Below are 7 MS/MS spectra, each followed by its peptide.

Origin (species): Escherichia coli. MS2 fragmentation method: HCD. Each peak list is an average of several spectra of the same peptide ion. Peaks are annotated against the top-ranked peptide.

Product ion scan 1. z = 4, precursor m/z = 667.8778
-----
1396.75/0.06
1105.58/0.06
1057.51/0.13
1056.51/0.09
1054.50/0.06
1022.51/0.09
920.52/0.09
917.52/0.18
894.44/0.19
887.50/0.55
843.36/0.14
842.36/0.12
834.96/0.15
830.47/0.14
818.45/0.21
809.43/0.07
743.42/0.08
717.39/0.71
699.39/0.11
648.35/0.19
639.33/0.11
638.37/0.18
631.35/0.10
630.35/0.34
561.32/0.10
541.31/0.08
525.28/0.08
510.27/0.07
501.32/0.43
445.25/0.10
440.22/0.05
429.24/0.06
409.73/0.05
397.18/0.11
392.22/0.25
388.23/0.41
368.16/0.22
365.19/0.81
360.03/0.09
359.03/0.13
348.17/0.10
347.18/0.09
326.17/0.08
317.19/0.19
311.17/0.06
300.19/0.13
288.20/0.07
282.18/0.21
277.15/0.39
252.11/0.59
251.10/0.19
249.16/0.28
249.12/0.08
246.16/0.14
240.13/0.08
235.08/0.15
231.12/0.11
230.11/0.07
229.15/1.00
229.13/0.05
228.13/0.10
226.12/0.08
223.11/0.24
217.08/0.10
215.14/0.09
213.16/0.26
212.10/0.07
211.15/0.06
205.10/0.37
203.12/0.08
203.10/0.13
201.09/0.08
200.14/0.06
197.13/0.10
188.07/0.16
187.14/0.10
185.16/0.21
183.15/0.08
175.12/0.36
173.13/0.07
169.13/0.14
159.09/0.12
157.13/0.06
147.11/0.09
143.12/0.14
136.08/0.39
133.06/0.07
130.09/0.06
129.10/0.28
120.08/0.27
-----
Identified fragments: 175.12 is y(1) +R | 246.16 is y(2) +A | 317.19 is y(3) +A | 388.23 is y(4) +A | 501.32 is y(5) +I | 630.35 is y(6) +E | 717.39 is y(7) +S | 830.47 is y(8) +L | 887.50 is y(9) +G | 1396.75 is y(16) | 252.11 is b(2) +NH | 365.19 is b(3) +L | 561.32 is b(5) +PV | 648.35 is b(6) +S | 818.45 is b(8) +IG | 409.73 is b(8)^2+ | 917.52 is b(9) +V | 834.96 is b(18)^2+ | 229.13 is y(2)-17 | 235.08 is b(2)-17 | 347.18 is b(3)-18 | 348.17 is b(3)-17 | 743.42 is b(7)-18 | 169.13 is int. PV-28 | 183.15 is int. LP-28 | 185.16 is int. VI-28 | 197.13 is int. PV | 200.14 is int. IN-28 | 211.15 is int. LP | 212.10 is int. PGG | 213.16 is int. VI | 217.08 is int. SE | 228.13 is int. IN | 282.18 is int. VSI-18 | 300.19 is int. VSI | 397.18 is int. PGGGGA | 631.35 is y(6) iso1
Call: NHLPVSIGVINKPGGGGAIGLSEIAAAR
Confidence: near certain
Close rivals: -

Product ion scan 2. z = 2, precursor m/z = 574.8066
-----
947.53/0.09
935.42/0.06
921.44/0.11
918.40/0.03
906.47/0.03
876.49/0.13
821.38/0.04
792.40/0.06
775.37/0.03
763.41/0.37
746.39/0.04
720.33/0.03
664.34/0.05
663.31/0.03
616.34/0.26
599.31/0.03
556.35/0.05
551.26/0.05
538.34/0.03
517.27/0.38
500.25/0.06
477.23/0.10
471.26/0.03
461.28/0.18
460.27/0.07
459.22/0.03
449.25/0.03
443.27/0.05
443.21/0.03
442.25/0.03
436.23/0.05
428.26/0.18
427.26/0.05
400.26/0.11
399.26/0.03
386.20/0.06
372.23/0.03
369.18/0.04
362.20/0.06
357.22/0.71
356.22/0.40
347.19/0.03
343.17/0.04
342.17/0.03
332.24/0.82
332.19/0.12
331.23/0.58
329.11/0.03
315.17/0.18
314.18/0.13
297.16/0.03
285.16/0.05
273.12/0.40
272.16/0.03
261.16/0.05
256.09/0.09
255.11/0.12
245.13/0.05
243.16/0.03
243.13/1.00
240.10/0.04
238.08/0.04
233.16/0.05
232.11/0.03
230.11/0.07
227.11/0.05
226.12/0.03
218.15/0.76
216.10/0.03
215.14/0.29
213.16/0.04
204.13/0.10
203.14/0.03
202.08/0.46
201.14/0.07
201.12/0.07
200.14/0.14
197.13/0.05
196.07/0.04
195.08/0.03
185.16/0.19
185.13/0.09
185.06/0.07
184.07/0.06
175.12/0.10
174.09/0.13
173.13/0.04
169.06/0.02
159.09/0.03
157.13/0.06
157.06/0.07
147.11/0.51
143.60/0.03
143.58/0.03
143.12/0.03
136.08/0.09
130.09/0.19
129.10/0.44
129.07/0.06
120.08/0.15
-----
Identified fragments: 147.11 is y(1) +K | 204.13 is y(2) +G | 332.19 is y(3) +Q | 517.27 is y(5) +GQ | 616.34 is y(6) +V | 763.41 is y(7) +F | 876.49 is y(8) +L | 947.53 is y(9) +A | 202.08 is b(2) +NS | 273.12 is b(3) +A | 386.20 is b(4) +L | 129.10 is y(1)-18 | 130.09 is y(1)-17 | 314.18 is y(3)-18 | 315.17 is y(3)-17 | 500.25 is y(5)-17 | 599.31 is y(6)-17 | 746.39 is y(7)-17 | 184.07 is b(2)-18 | 185.06 is b(2)-17 | 255.11 is b(3)-18 | 256.09 is b(3)-17 | 369.18 is b(4)-17 | 174.09 is a(2) | 245.13 is a(3) | 272.16 is int. SAL | 285.16 is int. VGQ | 120.08 is Imm-F
Call: NSALFVGQQGK
Confidence: near certain
Close rivals: -
Organism: Escherichia coli

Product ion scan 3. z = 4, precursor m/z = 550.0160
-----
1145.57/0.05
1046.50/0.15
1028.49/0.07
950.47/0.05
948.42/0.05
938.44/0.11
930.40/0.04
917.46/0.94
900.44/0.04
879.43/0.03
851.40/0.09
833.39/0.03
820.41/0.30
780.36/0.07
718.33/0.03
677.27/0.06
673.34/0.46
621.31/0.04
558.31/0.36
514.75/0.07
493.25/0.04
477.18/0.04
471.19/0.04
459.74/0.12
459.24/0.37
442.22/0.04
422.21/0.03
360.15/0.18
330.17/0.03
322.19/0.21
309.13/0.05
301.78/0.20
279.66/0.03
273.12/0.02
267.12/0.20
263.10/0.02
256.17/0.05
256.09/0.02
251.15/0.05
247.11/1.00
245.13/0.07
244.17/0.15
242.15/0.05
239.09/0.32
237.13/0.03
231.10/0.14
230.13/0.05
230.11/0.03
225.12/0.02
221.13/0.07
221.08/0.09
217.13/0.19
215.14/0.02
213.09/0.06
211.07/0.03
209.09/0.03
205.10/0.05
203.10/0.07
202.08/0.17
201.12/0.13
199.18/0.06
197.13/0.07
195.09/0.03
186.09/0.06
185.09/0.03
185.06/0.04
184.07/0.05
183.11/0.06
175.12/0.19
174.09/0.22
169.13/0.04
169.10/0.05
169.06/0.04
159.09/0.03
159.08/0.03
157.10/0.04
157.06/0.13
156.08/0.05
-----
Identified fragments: 175.12 is y(1) +R | 322.19 is y(2) +F | 459.24 is y(3) +H | 230.13 is y(3)^2+ | 558.31 is y(4) +V | 279.66 is y(4)^2+ | 673.34 is y(5) +D | 820.41 is y(6) +F | 917.46 is y(7) +P | 1046.50 is y(8) +E | 1145.57 is y(9) +V | 202.08 is b(2) +NS | 273.12 is b(3) +A | 938.44 is b(17)^2+ | 442.22 is y(3)-17 | 900.44 is y(7)-17 | 1028.49 is y(8)-18 | 514.75 is y(8)-18^2+ | 184.07 is b(2)-18 | 185.06 is b(2)-17 | 256.09 is b(3)-17 | 174.09 is a(2) | 159.08 is int. SA | 186.09 is int. AN | 195.09 is int. GH | 203.10 is int. TE-28 | 213.09 is int. TE-18 | 217.13 is int. PF-28 | 230.11 is int. QT | 231.10 is int. TE | 237.13 is int. VH | 242.15 is int. LQ | 245.13 is int. PF | 251.15 is int. HL | 263.10 is int. FD | 309.13 is int. NGH | 330.17 is int. TEV | 360.15 is int. PFD | 422.21 is int. NGHL
Call: NSANGHLQTEVEPFDVHFR
Confidence: near certain
Close rivals: -
Organism: Escherichia coli

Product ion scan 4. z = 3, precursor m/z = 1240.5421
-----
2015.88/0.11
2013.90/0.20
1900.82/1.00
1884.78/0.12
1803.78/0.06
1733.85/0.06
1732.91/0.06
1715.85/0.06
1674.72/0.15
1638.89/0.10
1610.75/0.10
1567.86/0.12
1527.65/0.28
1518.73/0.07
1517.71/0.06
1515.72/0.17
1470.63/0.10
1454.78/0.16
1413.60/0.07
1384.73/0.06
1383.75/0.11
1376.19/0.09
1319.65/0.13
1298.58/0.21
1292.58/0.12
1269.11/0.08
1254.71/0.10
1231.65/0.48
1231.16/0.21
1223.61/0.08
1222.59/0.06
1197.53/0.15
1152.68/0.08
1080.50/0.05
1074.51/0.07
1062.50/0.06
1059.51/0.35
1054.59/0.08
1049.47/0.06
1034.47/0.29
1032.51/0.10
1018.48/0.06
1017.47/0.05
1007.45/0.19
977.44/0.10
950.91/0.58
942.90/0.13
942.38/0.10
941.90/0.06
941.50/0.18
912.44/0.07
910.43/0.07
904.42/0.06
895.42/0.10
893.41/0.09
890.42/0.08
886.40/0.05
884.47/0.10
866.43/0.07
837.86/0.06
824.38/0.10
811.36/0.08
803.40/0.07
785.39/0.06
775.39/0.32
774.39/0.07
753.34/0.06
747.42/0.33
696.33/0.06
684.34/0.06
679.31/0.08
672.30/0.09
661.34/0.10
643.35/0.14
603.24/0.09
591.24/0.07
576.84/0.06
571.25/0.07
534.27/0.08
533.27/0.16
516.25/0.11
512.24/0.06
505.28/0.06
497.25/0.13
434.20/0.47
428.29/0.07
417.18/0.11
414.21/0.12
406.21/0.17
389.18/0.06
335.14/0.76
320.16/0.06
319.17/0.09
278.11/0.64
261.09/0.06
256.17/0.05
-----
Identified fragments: 824.38 is y(6) | 278.11 is b(2) +NY | 335.14 is b(3) +G | 434.20 is b(4) +V | 533.27 is b(5) +V | 696.33 is b(6) +Y | 811.36 is b(7) +D | 910.43 is b(8) +V | 414.21 is y(3)-17 | 261.09 is b(2)-17 | 417.18 is b(4)-17 | 516.25 is b(5)-17 | 679.31 is b(6)-17 | 893.41 is b(8)-17 | 1080.50 is b(10)-18 | 406.21 is a(4) | 505.28 is a(5) | 256.17 is int. GVV | 320.16 is int. YGV | 603.24 is int. PEFGGD | 534.27 is b(5) iso1
Call: NYGVVYDVTSWTDVLPEFGGDTYDSDN(deam)FMQQR
Confidence: very likely
Close rivals: -

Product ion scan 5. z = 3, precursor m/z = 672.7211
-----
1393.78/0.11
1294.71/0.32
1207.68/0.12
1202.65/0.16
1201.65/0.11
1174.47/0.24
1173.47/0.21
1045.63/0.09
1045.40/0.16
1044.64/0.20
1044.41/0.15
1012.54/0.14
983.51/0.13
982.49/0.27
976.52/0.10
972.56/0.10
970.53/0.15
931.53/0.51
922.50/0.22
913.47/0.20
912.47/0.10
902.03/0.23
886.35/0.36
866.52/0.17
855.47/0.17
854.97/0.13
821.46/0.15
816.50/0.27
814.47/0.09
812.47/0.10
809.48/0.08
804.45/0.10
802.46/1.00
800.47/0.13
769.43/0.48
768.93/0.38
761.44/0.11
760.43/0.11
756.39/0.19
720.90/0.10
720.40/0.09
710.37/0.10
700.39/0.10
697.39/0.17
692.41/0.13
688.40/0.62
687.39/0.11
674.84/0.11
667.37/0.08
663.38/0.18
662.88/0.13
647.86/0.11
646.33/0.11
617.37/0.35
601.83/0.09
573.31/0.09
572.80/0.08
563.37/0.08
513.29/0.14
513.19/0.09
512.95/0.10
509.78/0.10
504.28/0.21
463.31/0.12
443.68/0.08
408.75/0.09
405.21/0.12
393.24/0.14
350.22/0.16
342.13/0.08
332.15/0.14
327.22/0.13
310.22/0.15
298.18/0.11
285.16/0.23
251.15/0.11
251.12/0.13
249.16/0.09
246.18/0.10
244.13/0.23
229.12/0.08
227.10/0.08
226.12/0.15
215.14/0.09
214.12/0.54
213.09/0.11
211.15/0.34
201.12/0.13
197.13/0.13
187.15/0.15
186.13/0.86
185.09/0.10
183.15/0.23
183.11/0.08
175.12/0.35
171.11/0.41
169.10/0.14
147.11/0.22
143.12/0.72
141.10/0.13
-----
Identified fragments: 175.12 is y(1) +R | 405.21 is y(3) +TE | 504.28 is y(4) +V | 617.37 is y(5) +L | 688.40 is y(6) +A | 816.50 is y(7) +K | 408.75 is y(7)^2+ | 931.53 is y(8) +D | 1207.68 is y(10) +YI | 1294.71 is y(11) +S | 647.86 is y(11)^2+ | 1393.78 is y(12) +V | 697.39 is y(12)^2+ | 802.46 is y(14)^2+ +PL | 866.52 is y(15)^2+ +K | 902.03 is y(16)^2+ +A | 214.12 is b(2) +NV | 285.16 is b(3) +A | 972.56 is b(9) | 244.13 is y(4)-17^2+ | 186.13 is a(2) | 310.22 is int. PLV
Call: NVAKPLVSYIDKALVTER
Confidence: near certain
Close rivals: -

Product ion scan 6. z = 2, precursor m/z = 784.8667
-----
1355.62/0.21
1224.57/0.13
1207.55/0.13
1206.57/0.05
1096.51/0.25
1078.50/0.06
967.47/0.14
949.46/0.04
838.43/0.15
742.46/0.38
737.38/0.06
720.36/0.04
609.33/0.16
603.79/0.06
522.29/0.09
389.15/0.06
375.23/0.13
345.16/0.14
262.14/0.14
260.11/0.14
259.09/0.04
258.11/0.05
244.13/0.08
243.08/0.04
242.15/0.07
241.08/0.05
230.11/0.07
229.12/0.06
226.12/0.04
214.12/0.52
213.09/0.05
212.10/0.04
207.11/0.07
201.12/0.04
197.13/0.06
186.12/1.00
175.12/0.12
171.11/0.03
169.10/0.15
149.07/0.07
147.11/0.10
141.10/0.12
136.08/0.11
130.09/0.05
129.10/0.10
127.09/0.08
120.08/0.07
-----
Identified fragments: 147.11 is y(1) +K | 262.14 is y(2) +D | 375.23 is y(3) +L | 522.29 is y(4) +F | 609.33 is y(5) +S | 737.38 is y(6) +Q | 838.43 is y(7) +T | 967.47 is y(8) +E | 1096.51 is y(9) +E | 1224.57 is y(10) +Q | 1355.62 is y(11) +M | 214.12 is b(2) +NV | 345.16 is b(3) +M | 129.10 is y(1)-18 | 130.09 is y(1)-17 | 244.13 is y(2)-18 | 720.36 is y(6)-17 | 949.46 is y(8)-18 | 1078.50 is y(9)-18 | 1206.57 is y(10)-18 | 1207.55 is y(10)-17 | 603.79 is y(10)-18^2+ | 186.12 is a(2) | 201.12 is int. LD-28 | 212.10 is int. TQ-18 | 229.12 is int. LD | 230.11 is int. TQ | 241.08 is int. EE-18 | 258.11 is int. QE | 259.09 is int. EE | 260.11 is int. MQ | 389.15 is int. MQE | 120.08 is Imm-F
Call: NVMQEETQSFLDK
Confidence: near certain
Close rivals: -

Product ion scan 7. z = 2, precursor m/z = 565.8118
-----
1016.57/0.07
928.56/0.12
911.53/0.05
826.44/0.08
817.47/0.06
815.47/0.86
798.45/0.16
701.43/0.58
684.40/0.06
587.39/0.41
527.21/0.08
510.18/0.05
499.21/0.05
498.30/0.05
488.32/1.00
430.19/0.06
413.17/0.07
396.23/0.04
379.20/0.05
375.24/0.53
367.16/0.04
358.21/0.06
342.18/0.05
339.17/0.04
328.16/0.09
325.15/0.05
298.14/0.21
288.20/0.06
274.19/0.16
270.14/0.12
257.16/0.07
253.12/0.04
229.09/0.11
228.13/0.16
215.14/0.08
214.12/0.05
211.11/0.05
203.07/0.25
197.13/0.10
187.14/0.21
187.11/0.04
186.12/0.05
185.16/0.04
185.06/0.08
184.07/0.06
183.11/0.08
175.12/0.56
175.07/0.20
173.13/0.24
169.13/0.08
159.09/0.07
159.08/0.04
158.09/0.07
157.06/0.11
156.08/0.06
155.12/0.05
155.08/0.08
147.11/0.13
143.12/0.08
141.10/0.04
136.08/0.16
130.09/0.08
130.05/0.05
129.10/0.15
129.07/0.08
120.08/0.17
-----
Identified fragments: 175.12 is y(1) +R | 274.19 is y(2) +V | 375.24 is y(3) +T | 488.32 is y(4) +L | 587.39 is y(5) +V | 701.43 is y(6) +N | 815.47 is y(7) +N | 928.56 is y(8) +L | 203.07 is b(2) +N(deam)S | 430.19 is b(4) +LN | 158.09 is y(1)-17 | 257.16 is y(2)-17 | 358.21 is y(3)-17 | 684.40 is y(6)-17 | 798.45 is y(7)-17 | 911.53 is y(8)-17 | 185.06 is b(2)-18 | 298.14 is b(3)-18 | 413.17 is b(4)-17 | 527.21 is b(5)-17 | 175.07 is a(2) | 186.12 is int. NV-28 | 187.14 is int. LT-28 | 197.13 is int. LT-18 | 214.12 is int. NV | 215.14 is int. LT | 228.13 is int. LN | 229.09 is int. NN | 328.16 is int. NNV | 342.18 is int. LNN
Call: N(deam)SLNNVLTVR
Confidence: near certain
Close rivals: -
Organism: Escherichia coli